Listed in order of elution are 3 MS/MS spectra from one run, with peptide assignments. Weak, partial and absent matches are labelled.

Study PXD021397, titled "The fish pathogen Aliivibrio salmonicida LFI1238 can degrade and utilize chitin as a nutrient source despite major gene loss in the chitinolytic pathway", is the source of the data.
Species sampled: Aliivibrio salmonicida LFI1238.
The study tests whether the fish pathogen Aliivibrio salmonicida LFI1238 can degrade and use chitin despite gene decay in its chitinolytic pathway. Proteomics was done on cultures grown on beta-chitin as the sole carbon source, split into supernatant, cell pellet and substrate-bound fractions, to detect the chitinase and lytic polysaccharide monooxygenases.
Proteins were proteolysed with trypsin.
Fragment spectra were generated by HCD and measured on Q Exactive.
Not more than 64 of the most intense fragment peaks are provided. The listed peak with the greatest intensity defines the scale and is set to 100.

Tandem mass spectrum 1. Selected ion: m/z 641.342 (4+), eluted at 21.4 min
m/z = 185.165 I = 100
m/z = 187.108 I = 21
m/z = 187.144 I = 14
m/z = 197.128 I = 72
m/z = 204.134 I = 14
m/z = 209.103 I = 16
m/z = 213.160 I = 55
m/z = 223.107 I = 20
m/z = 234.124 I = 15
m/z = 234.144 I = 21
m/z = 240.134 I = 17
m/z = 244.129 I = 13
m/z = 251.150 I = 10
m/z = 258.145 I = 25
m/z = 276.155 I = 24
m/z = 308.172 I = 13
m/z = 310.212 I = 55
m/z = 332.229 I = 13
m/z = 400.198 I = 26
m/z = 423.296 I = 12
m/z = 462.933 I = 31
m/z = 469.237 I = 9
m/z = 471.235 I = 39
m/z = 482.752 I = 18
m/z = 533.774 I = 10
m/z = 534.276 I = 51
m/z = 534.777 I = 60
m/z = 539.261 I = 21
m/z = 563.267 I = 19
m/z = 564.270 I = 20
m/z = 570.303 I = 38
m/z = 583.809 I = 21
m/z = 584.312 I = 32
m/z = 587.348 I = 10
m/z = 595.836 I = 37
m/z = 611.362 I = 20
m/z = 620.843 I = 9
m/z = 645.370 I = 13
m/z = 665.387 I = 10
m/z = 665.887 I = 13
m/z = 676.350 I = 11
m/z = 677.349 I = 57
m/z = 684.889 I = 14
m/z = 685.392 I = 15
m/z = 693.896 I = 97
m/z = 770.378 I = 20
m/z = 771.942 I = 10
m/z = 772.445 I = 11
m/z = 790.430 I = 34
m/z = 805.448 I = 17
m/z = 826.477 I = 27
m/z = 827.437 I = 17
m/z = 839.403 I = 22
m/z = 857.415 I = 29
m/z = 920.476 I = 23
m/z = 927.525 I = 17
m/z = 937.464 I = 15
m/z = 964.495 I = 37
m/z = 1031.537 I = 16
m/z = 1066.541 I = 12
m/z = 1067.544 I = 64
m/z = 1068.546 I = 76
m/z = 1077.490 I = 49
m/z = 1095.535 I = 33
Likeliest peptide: YVHAVAESYGVPVILHTDHAAKK[+57.0215]
Estimated confidence: 40%
Alternatives: YVHAVAESYGVPVILHTDHAAK[+57.0215]K - 30%; anything else - 30%
The site of the modification is ambiguous.
Explained peaks, taking the likeliest candidate:
m/z = 185.165 I = 100 id = unknown
m/z = 187.108 I = 21 id = y_1-NH3
m/z = 187.144 I = 14 id = unknown
m/z = 197.128 I = 72 id = unknown
m/z = 204.134 I = 14 id = y_1
m/z = 209.103 I = 16 id = unknown
m/z = 213.160 I = 55 id = unknown
m/z = 223.107 I = 20 id = unknown
m/z = 234.124 I = 15 id = unknown
m/z = 234.144 I = 21 id = unknown
m/z = 240.134 I = 17 id = unknown
m/z = 244.129 I = 13 id = unknown
m/z = 251.150 I = 10 id = unknown
m/z = 258.145 I = 25 id = unknown
m/z = 276.155 I = 24 id = unknown
m/z = 308.172 I = 13 id = int. VHA
m/z = 310.212 I = 55 id = int. PVI
m/z = 332.229 I = 13 id = y_2
m/z = 400.198 I = 26 id = b_3
m/z = 423.296 I = 12 id = int. PVIL
m/z = 462.933 I = 31 id = y_12^3+
m/z = 469.237 I = 9 id = unknown
m/z = 471.235 I = 39 id = b_4
m/z = 482.752 I = 18 id = y_8^2+
m/z = 533.774 I = 10 id = unknown
m/z = 534.276 I = 51 id = unknown
m/z = 534.777 I = 60 id = unknown
m/z = 539.261 I = 21 id = unknown
m/z = 563.267 I = 19 id = unknown
m/z = 564.270 I = 20 id = unknown
m/z = 570.303 I = 38 id = b_5
m/z = 583.809 I = 21 id = unknown
m/z = 584.312 I = 32 id = unknown
m/z = 587.348 I = 10 id = unknown
m/z = 595.836 I = 37 id = y_10^2+
m/z = 611.362 I = 20 id = y_5
m/z = 620.843 I = 9 id = unknown
m/z = 645.370 I = 13 id = y_11^2+
m/z = 665.387 I = 10 id = unknown
m/z = 665.887 I = 13 id = unknown
m/z = 676.350 I = 11 id = unknown
m/z = 677.349 I = 57 id = unknown
m/z = 684.889 I = 14 id = y_12-H2O^2+
m/z = 685.392 I = 15 id = y_12-H2O^2+ iso1
m/z = 693.896 I = 97 id = y_12^2+
m/z = 770.378 I = 20 id = b_7
m/z = 771.942 I = 10 id = y_14^2+
m/z = 772.445 I = 11 id = y_14^2+ iso1
m/z = 790.430 I = 34 id = unknown
m/z = 805.448 I = 17 id = unknown
m/z = 826.477 I = 27 id = unknown
m/z = 827.437 I = 17 id = y_7
m/z = 839.403 I = 22 id = b_8-H2O
m/z = 857.415 I = 29 id = b_8
m/z = 920.476 I = 23 id = unknown
m/z = 927.525 I = 17 id = unknown
m/z = 937.464 I = 15 id = unknown
m/z = 964.495 I = 37 id = y_8
m/z = 1031.537 I = 16 id = unknown
m/z = 1066.541 I = 12 id = unknown
m/z = 1067.544 I = 64 id = unknown
m/z = 1068.546 I = 76 id = unknown
m/z = 1077.490 I = 49 id = b_10
m/z = 1095.535 I = 33 id = unknown

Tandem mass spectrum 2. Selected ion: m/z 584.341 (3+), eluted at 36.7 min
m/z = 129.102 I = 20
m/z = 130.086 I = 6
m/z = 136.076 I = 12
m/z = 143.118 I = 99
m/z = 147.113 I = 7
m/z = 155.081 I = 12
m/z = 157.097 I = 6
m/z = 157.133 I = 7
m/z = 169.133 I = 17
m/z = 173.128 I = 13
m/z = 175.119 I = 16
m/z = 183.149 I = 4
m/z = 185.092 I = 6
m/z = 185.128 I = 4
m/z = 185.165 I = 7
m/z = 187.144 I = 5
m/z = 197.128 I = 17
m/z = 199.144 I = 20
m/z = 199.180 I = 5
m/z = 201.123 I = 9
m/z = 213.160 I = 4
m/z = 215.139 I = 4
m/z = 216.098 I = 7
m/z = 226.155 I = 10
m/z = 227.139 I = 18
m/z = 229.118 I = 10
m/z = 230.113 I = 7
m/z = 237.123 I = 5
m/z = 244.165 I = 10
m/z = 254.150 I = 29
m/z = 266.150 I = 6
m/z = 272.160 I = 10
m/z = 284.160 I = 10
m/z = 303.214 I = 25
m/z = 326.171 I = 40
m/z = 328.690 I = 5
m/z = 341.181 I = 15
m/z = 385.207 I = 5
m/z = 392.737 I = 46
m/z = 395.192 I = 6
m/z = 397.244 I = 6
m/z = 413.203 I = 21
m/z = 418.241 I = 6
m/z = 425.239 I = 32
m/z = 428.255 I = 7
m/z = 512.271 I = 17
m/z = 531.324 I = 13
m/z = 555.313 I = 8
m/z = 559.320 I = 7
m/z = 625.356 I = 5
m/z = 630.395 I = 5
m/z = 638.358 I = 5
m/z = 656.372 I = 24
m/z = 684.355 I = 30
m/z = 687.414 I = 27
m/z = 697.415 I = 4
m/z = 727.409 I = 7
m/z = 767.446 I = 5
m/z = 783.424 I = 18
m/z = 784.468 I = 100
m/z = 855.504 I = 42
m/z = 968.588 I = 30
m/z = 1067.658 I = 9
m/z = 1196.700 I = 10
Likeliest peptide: [+57.0215]-LTSPVEVIAPGVIDRK
Estimated confidence: 70%
Alternatives: anything else - 30%
Explained peaks:
m/z = 129.102 I = 20 id = y_1-H2O
m/z = 130.086 I = 6 id = y_1-NH3
m/z = 136.076 I = 12 id = unknown
m/z = 143.118 I = 99 id = a_1
m/z = 147.113 I = 7 id = y_1
m/z = 155.081 I = 12 id = int. PG
m/z = 157.097 I = 6 id = int. GV
m/z = 157.133 I = 7 id = int. IA-CO
m/z = 169.133 I = 17 id = int. PV-CO
m/z = 173.128 I = 13 id = unknown
m/z = 175.119 I = 16 id = unknown
m/z = 183.149 I = 4 id = unknown
m/z = 185.092 I = 6 id = int. SP
m/z = 185.128 I = 4 id = int. IA
m/z = 185.165 I = 7 id = int. VI-CO
m/z = 187.144 I = 5 id = unknown
m/z = 197.128 I = 17 id = int. PV
m/z = 199.144 I = 20 id = unknown
m/z = 199.180 I = 5 id = unknown
m/z = 201.123 I = 9 id = int. VE-CO
m/z = 213.160 I = 4 id = int. VI
m/z = 215.139 I = 4 id = unknown
m/z = 216.098 I = 7 id = unknown
m/z = 226.155 I = 10 id = unknown
m/z = 227.139 I = 18 id = unknown
m/z = 229.118 I = 10 id = int. VE
m/z = 230.113 I = 7 id = unknown
m/z = 237.123 I = 5 id = unknown
m/z = 244.165 I = 10 id = a_2
m/z = 254.150 I = 29 id = b_2-H2O
m/z = 266.150 I = 6 id = int. SPV-H2O
m/z = 272.160 I = 10 id = b_2
m/z = 284.160 I = 10 id = int. SPV
m/z = 303.214 I = 25 id = y_2
m/z = 326.171 I = 40 id = int. PVE
m/z = 328.690 I = 5 id = unknown
m/z = 341.181 I = 15 id = b_3-H2O
m/z = 385.207 I = 5 id = int. TSPV
m/z = 392.737 I = 46 id = y_7^2+
m/z = 395.192 I = 6 id = unknown
m/z = 397.244 I = 6 id = unknown
m/z = 413.203 I = 21 id = int. SPVE
m/z = 418.241 I = 6 id = y_3
m/z = 425.239 I = 32 id = int. PVEV
m/z = 428.255 I = 7 id = y_8^2+
m/z = 512.271 I = 17 id = unknown
m/z = 531.324 I = 13 id = y_4
m/z = 555.313 I = 8 id = b_5
m/z = 559.320 I = 7 id = unknown
m/z = 625.356 I = 5 id = unknown
m/z = 630.395 I = 5 id = y_5
m/z = 638.358 I = 5 id = int. PGVIDR
m/z = 656.372 I = 24 id = unknown
m/z = 684.355 I = 30 id = b_6
m/z = 687.414 I = 27 id = y_6
m/z = 697.415 I = 4 id = unknown
m/z = 727.409 I = 7 id = unknown
m/z = 767.446 I = 5 id = y_7-NH3
m/z = 783.424 I = 18 id = b_7
m/z = 784.468 I = 100 id = y_7
m/z = 855.504 I = 42 id = y_8
m/z = 968.588 I = 30 id = y_9
m/z = 1067.658 I = 9 id = y_10
m/z = 1196.700 I = 10 id = y_11

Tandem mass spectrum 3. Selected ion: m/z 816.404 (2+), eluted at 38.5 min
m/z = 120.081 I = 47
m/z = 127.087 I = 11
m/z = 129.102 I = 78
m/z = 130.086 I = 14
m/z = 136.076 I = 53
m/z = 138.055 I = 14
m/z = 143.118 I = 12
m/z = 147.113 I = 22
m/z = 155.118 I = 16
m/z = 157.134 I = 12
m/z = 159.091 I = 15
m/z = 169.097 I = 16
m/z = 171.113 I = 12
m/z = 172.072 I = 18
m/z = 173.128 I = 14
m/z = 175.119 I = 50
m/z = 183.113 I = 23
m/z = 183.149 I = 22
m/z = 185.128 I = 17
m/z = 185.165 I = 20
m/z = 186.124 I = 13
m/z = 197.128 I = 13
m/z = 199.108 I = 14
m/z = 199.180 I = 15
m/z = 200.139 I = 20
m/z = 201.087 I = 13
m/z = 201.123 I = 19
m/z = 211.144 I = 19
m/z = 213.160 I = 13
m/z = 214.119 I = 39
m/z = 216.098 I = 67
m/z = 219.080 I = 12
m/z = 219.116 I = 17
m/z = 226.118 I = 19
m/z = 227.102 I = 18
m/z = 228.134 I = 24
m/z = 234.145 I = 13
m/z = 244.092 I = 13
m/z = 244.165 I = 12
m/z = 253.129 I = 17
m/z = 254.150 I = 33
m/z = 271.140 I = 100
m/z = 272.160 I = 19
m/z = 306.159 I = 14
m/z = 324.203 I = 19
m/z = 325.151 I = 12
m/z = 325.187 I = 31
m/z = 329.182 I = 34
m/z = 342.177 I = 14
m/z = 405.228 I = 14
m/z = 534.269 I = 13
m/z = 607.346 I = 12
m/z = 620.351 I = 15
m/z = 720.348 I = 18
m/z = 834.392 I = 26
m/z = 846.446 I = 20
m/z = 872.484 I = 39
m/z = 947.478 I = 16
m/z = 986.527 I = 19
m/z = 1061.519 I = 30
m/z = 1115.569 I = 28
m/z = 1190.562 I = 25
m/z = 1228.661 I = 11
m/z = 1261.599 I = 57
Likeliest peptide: VNGVAENLNWEVMR picked at isotope +1
Estimated confidence: 99%
Intensity explained: 32%
Backbone bonds with an ion: 12 of 13
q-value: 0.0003
Explained peaks:
m/z = 120.081 I = 47 id = unknown
m/z = 127.087 I = 11 id = unknown
m/z = 129.102 I = 78 id = unknown
m/z = 130.086 I = 14 id = unknown
m/z = 136.076 I = 53 id = unknown
m/z = 138.055 I = 14 id = unknown
m/z = 143.118 I = 12 id = unknown
m/z = 147.113 I = 22 id = unknown
m/z = 155.118 I = 16 id = unknown
m/z = 157.134 I = 12 id = unknown
m/z = 159.091 I = 15 id = Imm-W
m/z = 169.097 I = 16 id = unknown
m/z = 171.113 I = 12 id = unknown
m/z = 172.072 I = 18 id = unknown
m/z = 173.128 I = 14 id = unknown
m/z = 175.119 I = 50 id = y_1
m/z = 183.113 I = 23 id = unknown
m/z = 183.149 I = 22 id = unknown
m/z = 185.128 I = 17 id = unknown
m/z = 185.165 I = 20 id = unknown
m/z = 186.124 I = 13 id = a_2
m/z = 197.128 I = 13 id = unknown
m/z = 199.108 I = 14 id = unknown
m/z = 199.180 I = 15 id = unknown
m/z = 200.139 I = 20 id = unknown
m/z = 201.087 I = 13 id = unknown
m/z = 201.123 I = 19 id = unknown
m/z = 211.144 I = 19 id = unknown
m/z = 213.160 I = 13 id = unknown
m/z = 214.119 I = 39 id = b_2
m/z = 216.098 I = 67 id = unknown
m/z = 219.080 I = 12 id = unknown
m/z = 219.116 I = 17 id = unknown
m/z = 226.118 I = 19 id = unknown
m/z = 227.102 I = 18 id = unknown
m/z = 228.134 I = 24 id = int. GVA
m/z = 234.145 I = 13 id = unknown
m/z = 244.092 I = 13 id = unknown
m/z = 244.165 I = 12 id = unknown
m/z = 253.129 I = 17 id = b_3-H2O
m/z = 254.150 I = 33 id = unknown
m/z = 271.140 I = 100 id = b_3
m/z = 272.160 I = 19 id = unknown
m/z = 306.159 I = 14 id = y_2
m/z = 324.203 I = 19 id = unknown
m/z = 325.151 I = 12 id = unknown
m/z = 325.187 I = 31 id = unknown
m/z = 329.182 I = 34 id = unknown
m/z = 342.177 I = 14 id = int. NLN
m/z = 405.228 I = 14 id = y_3
m/z = 534.269 I = 13 id = y_4
m/z = 607.346 I = 12 id = unknown
m/z = 620.351 I = 15 id = unknown
m/z = 720.348 I = 18 id = y_5
m/z = 834.392 I = 26 id = y_6
m/z = 846.446 I = 20 id = unknown
m/z = 872.484 I = 39 id = unknown
m/z = 947.478 I = 16 id = y_7
m/z = 986.527 I = 19 id = unknown
m/z = 1061.519 I = 30 id = y_8
m/z = 1115.569 I = 28 id = unknown
m/z = 1190.562 I = 25 id = y_9
m/z = 1228.661 I = 11 id = unknown
m/z = 1261.599 I = 57 id = y_10